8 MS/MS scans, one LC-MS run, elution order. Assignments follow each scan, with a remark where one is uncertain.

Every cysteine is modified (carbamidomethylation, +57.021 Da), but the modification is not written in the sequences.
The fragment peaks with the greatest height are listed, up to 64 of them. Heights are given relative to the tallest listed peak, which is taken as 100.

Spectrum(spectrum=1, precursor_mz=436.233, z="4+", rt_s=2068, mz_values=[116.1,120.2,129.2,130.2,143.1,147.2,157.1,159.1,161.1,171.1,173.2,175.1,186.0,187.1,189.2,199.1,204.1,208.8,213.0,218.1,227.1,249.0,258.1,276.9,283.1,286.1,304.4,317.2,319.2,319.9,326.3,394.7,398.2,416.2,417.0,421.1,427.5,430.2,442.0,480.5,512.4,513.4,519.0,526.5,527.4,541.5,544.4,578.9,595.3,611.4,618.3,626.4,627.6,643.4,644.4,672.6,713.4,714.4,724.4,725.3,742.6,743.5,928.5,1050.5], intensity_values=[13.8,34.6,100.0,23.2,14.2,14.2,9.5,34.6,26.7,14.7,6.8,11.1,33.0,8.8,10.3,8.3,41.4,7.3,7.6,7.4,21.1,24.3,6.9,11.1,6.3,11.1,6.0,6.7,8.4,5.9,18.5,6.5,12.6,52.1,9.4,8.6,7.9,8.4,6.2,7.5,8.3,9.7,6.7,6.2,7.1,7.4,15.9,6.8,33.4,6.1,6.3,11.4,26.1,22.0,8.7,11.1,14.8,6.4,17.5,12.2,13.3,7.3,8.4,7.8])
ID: TSDGKPEVWVVKPDGK, 99%
Modified residues: none | Chemical formula: C78H124N20O25 | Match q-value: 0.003
Ion assignments:
147.2 → y1+
204.1 → y2+
319.2 → y3+
416.2 → y4+
208.8 → y4++
544.4 → y5+
643.4 → y6+
742.6 → y7+
928.5 → y8+
578.9 → y10++
627.6 → y11++
189.2 → b2+
129.2 → y1-H2O+
186.0 → y2-H2O+
527.4 → y5-NH3+
626.4 → y6-NH3+
724.4 → y7-H2O+
171.1 → b2-H2O+
286.1 → b3-H2O+
541.5 → b10-H2O++
161.1 → a2+
159.1 → imm W
417.0 → y4+ M+1
644.4 → y6+ M+1
743.5 → y7+ M+1

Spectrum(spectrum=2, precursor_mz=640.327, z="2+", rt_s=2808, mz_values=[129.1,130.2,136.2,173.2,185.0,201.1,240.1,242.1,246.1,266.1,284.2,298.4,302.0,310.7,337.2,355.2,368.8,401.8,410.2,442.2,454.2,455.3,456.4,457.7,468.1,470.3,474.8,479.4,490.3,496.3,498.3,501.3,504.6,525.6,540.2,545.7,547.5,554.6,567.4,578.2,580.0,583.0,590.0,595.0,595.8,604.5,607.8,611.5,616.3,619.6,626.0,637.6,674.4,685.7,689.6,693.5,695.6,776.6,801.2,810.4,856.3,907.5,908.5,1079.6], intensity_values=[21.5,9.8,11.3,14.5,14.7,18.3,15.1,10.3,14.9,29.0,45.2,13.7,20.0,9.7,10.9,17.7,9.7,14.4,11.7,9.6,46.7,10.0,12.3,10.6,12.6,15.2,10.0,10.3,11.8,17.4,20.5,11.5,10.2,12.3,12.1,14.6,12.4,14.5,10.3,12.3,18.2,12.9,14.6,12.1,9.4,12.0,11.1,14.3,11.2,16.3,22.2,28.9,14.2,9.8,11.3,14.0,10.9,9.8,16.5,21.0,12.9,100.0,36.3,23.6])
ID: VTTAPGWASAYR, 60%; alternatively anything else, 40%
Ion assignments:
496.3 → y4+
567.4 → y5+
810.4 → y7+
907.5 → y8+
454.2 → y8++
1079.6 → y10+
201.1 → b2+
470.3 → b5+
284.2 → b3-H2O+
355.2 → b4-H2O+
173.2 → a2+
136.2 → imm Y
908.5 → y8+ M+1

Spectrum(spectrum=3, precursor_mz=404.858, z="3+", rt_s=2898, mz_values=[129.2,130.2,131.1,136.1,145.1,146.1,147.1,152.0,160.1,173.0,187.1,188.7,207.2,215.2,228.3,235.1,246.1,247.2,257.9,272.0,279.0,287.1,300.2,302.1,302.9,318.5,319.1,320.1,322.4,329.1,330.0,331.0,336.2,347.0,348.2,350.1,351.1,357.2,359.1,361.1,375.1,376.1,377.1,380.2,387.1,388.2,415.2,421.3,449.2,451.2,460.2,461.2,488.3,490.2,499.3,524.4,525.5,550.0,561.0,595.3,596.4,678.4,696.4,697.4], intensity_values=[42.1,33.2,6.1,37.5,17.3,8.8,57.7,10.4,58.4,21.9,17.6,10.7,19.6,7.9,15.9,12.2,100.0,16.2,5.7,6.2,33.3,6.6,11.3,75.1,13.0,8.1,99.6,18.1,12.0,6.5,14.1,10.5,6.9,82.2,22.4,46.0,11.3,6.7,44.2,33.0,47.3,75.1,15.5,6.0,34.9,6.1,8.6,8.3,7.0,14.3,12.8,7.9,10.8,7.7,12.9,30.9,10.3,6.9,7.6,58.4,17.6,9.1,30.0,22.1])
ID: unidentified

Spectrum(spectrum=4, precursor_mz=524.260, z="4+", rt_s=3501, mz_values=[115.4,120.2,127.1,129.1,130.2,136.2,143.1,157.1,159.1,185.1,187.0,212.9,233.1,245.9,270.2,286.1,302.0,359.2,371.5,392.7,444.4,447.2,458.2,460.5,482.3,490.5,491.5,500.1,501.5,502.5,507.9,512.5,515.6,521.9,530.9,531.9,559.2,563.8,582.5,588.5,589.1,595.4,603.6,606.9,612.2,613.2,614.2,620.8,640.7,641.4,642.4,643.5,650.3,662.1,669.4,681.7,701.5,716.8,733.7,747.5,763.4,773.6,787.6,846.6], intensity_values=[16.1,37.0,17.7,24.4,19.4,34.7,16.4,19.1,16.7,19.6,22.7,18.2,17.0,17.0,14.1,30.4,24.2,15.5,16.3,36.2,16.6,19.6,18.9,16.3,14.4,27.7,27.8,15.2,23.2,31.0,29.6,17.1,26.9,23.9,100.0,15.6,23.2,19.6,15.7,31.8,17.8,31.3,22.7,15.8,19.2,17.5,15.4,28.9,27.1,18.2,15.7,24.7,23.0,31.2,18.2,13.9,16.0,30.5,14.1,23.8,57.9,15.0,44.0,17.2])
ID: no peptide assigned

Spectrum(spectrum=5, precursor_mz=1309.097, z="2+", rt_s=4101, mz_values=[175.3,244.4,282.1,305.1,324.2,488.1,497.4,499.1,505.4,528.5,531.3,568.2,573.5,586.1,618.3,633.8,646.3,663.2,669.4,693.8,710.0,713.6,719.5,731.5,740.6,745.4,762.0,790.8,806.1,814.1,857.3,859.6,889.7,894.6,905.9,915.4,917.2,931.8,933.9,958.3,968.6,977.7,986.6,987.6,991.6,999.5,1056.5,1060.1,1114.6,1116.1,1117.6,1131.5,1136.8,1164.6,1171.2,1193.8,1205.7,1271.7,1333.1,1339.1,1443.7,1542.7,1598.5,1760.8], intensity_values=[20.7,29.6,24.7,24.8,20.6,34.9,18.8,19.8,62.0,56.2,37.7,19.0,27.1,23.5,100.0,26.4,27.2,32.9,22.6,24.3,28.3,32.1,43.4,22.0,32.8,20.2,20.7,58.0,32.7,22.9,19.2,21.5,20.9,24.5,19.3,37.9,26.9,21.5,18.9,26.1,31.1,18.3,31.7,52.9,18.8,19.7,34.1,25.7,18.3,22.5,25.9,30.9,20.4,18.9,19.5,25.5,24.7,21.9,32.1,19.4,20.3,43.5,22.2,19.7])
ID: VDQAMEALGCPSDEQPVATLSGGER, 90%
Modified residues: only the fixed ones | Chemical formula: C106H173N31O42S2 | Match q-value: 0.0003
Ion assignments:
175.3 → y1+
505.4 → y5+
618.3 → y6+
719.5 → y7+
889.7 → y9+
986.6 → y10+
1114.6 → y11+
1542.7 → y15+
745.4 → b7+
915.4 → b9+
968.6 → y10-H2O+
646.3 → a6+

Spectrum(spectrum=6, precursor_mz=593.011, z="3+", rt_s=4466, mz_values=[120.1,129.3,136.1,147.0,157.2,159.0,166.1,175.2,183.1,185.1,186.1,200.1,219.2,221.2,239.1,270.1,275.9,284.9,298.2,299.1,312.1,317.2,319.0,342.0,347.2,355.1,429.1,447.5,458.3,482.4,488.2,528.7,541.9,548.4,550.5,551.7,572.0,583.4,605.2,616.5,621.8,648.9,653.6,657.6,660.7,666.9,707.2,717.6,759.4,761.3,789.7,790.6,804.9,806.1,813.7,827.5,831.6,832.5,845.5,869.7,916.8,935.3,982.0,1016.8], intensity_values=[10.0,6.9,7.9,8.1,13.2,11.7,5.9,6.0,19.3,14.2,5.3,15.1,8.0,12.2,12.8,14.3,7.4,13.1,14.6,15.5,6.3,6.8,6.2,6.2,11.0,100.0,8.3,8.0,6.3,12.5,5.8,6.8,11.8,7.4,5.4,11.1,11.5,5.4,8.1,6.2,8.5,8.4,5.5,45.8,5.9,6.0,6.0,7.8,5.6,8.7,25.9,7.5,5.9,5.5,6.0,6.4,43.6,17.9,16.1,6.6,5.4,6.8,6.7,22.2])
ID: unassigned

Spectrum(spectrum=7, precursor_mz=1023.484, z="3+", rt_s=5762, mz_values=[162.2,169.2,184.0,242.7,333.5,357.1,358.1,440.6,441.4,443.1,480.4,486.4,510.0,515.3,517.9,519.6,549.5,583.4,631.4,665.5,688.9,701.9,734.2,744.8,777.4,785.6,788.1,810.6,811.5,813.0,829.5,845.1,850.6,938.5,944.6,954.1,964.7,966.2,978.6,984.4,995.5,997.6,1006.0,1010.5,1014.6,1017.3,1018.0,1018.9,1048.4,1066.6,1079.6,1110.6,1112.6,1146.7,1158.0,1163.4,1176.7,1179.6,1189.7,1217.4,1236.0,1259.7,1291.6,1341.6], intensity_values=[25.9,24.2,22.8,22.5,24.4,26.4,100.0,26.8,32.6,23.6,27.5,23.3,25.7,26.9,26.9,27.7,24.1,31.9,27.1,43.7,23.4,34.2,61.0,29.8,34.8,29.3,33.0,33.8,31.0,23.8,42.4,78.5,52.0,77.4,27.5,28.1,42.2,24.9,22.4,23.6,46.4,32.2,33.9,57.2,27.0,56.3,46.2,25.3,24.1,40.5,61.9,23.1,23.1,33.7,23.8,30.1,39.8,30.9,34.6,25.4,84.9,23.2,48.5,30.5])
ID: no confident match

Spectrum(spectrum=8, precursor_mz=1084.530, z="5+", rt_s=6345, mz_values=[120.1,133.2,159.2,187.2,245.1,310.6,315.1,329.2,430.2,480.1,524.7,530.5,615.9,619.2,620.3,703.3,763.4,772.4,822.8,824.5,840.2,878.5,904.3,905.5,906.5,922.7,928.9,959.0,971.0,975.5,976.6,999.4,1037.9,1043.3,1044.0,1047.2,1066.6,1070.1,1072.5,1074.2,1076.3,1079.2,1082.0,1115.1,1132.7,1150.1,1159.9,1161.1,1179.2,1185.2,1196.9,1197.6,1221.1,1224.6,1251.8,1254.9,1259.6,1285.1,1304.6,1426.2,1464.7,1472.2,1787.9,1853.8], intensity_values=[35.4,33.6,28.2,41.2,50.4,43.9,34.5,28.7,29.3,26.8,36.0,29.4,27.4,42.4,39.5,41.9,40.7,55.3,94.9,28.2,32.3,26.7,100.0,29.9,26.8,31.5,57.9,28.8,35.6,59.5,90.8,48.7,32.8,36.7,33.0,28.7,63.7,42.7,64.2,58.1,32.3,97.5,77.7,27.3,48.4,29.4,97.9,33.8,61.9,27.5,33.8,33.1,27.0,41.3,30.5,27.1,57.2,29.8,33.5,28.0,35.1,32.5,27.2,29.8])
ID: not identified

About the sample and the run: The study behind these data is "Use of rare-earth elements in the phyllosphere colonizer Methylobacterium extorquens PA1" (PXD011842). Sample organism: Methylorubrum extorquens PA1. The sample: strain: PA1; material: bacterial cells. Protease used: trypsin. The spectra come from Orbitrap Fusion, and fragmentation was by HCD. Fragment masses are of low resolution, good to about 0.5 m/z.